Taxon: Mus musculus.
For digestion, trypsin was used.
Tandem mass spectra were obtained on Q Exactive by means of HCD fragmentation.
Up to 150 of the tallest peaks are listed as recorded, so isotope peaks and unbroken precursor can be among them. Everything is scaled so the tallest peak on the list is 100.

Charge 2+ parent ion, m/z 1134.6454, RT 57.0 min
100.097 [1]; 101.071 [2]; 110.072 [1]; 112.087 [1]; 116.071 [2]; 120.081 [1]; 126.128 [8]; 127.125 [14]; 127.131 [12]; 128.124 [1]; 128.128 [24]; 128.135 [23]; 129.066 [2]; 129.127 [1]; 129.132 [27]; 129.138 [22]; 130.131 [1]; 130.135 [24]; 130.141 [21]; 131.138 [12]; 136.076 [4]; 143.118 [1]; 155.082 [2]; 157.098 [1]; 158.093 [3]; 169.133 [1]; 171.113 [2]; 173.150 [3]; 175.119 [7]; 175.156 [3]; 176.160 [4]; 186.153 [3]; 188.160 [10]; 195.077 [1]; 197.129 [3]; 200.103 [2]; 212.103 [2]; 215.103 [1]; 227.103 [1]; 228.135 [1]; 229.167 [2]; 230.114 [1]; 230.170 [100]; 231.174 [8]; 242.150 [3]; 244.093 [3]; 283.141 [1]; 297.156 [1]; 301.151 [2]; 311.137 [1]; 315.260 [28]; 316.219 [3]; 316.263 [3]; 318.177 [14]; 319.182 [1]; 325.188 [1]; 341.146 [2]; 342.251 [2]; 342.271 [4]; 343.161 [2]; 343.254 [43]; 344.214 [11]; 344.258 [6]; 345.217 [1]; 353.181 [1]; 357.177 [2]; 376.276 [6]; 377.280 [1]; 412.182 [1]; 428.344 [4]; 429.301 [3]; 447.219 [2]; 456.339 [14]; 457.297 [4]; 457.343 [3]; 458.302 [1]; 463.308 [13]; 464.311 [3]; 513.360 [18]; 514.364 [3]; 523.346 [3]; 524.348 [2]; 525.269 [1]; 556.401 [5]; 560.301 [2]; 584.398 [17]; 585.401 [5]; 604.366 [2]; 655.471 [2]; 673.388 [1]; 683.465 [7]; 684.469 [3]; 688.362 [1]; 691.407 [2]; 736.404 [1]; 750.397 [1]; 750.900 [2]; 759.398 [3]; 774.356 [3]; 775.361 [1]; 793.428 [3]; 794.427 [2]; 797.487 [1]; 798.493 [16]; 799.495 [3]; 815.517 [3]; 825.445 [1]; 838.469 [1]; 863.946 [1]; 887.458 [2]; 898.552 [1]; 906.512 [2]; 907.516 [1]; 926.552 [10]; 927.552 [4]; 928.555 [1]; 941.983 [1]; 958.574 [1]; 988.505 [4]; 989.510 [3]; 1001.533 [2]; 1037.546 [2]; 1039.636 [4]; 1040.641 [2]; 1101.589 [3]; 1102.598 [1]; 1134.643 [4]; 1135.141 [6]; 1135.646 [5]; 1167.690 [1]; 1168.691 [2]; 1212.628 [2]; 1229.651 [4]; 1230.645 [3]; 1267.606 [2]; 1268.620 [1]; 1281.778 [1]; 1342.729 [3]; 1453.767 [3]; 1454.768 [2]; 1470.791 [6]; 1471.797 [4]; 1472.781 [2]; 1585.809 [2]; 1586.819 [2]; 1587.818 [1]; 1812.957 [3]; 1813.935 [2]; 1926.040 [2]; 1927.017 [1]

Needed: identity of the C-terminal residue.
The residue is arginine (R).

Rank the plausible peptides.
(tmt)-IIGAVDQIQLTQAQLEE(me)R
Match probability: 90%

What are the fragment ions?
230.170 [intact tag], 343.254 [b1], 315.260 [a1], 129.132 [tag reporter], 130.135 [tag reporter], 128.128 [tag reporter], 128.135 [tag reporter], 129.138 [tag reporter], 130.141 [tag reporter], 513.360 [b3], 584.398 [b4], 798.493 [b6], 127.125 [tag reporter], 456.339 [b2], 318.177 [y2], 127.131 [tag reporter], 131.138 [tag reporter], 926.552 [b7], 126.128 [tag reporter], 231.174 [intact tag 13C], 175.119 [y1], 683.465 [b5], 1470.791 [y12], 344.258 [b1 13C], 1135.141 [p++ 13C], 585.401 [b4 13C], 556.401 [a4], 1135.646 [p++ 13C2], 1134.643 [p++], 927.552 [b7 13C], 1229.651 [y10], 1039.636 [b8], 1471.797 [y12 13C], 428.344 [a2], 988.505 [y8], 759.398 [y6], 242.150 [internal QI], 316.263 [a1 13C], 799.495 [b6 13C], 514.364 [b3 13C], 684.469 [b5 13C], 244.093 [internal DQ], 1230.645 [y10 13C], 1812.957 [y16], 1101.589 [y9], 457.343 [b2 13C], 989.510 [y8 13C], 1453.767 [y12-NH3], 1342.729 [y11], 158.093 [y1-NH3], 301.151 [y2-NH3], 129.066 [internal GA], 655.471 [a5], 1586.819 [y13 13C], 1585.809 [y13], 1454.768 [y12-NH3 13C], 1040.641 [b8 13C], 212.103 [internal TQ-H2O], 887.458 [y7], 447.219 [y3], 1926.040 [y17], 343.161 [internal VDQ], 101.071 [immonium Q], 200.103 [internal QA], 357.177 [internal DQI], 1212.628 [y10-NH3], 560.301 [y4], 171.113 [internal IG], 112.087 [immonium R-NH3], 1167.690 [b9], 688.362 [y5], 898.552 [a7], 1587.818 [y13 13C2], 319.182 [y2 13C], 230.114 [internal TQ], 130.131 [tag reporter], 228.135 [internal GAV], 129.127 [tag reporter], 928.555 [b7 13C2], 215.103 [internal VD], 128.124 [tag reporter], 143.118 [internal IG-CO], 1102.598 [y9 13C]

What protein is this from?
Caveolae-associated protein 1 (Cavin1, O54724), residues 63 to 80.

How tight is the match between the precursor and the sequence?
Theoretical m/z 1134.6417; mass error +3.3 ppm.

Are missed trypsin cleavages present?
No missed cleavages.